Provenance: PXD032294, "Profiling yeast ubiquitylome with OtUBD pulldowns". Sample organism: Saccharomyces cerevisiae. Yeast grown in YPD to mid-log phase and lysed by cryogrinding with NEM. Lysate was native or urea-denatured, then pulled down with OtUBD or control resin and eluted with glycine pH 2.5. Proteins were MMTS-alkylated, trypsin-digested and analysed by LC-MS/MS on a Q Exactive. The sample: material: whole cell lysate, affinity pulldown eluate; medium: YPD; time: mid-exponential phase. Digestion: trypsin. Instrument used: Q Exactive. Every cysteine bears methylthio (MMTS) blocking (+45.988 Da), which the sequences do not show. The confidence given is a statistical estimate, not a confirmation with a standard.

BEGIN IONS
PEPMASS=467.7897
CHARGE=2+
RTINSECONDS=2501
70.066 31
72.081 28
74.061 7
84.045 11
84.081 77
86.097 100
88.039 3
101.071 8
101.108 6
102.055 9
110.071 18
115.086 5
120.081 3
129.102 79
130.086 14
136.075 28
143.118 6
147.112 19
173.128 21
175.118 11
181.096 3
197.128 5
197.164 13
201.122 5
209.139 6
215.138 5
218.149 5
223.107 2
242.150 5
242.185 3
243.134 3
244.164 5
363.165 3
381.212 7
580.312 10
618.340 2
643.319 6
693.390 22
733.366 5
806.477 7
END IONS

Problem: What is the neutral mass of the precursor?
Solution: 933.565 Da, obtained as 2 × (m/z − 1.00728).

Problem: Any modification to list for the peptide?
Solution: No, none.

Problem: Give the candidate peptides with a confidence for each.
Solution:
#1 KIIGAAYAK	high, 99%

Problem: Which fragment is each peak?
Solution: 84.081: Imm-K-NH3; 86.097: Imm-L/I; 101.108: a1; 129.102: y1-H2O; 130.086: y1-NH3; 136.075: Imm-Y; 147.112: y1; 201.122: y2-NH3; 218.149: y2; 242.150: int IGA; 242.185: b2; 363.165: int GAAY; 381.212: y3; 580.312: y6; 693.390: y7; 806.477: y8

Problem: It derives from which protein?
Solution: Protein phosphatase 2C homolog 7, mitochondrial (PTC7, P38797), residues 153 to 161.

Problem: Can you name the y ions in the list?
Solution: y1, y2, y3, y6, y7 and y8.

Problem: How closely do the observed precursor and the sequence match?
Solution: The calculated m/z is 467.7897, so the error is +0.1 ppm.